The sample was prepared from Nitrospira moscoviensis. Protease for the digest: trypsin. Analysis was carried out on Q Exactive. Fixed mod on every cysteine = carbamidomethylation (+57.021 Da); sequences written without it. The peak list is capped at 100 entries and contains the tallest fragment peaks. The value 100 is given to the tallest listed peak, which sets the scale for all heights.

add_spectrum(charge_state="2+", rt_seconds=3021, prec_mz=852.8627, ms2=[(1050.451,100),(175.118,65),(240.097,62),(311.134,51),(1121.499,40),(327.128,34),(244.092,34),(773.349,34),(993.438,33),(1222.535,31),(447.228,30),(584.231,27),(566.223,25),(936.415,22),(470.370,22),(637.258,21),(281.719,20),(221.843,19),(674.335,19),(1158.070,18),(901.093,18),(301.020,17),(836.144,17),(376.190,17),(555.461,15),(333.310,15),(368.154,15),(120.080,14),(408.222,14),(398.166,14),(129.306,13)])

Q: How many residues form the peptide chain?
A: 16 residues long.

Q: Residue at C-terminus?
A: Arginine (R)

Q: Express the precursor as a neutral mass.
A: Take the m/z, subtract 1.00728, multiply what remains by 2, and you get 1703.711 Da.

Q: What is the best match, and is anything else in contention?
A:
1. [-17.0265]-QQAGDTAGGYYYASNR - confident, 99%

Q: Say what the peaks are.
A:
- y1 +R, 175.118
- y3 +SN, 376.190
- y4 +A, 447.228
- y6 +YY, 773.349
- y7 +Y, 936.415
- y8 +G, 993.438
- y9 +G, 1050.451
- y10 +A, 1121.499
- y11 +T, 1222.535
- b2 +[-17.0265]-QQ, 240.097
- b3 +A, 311.134
- b4 +G, 368.154
- b6 +DT, 584.231
- b6-H2O, 566.223
- b7-H2O, 637.258
- AGD internal, 244.092
- YYA internal, 398.166

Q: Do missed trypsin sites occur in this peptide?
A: Missed sites: 0.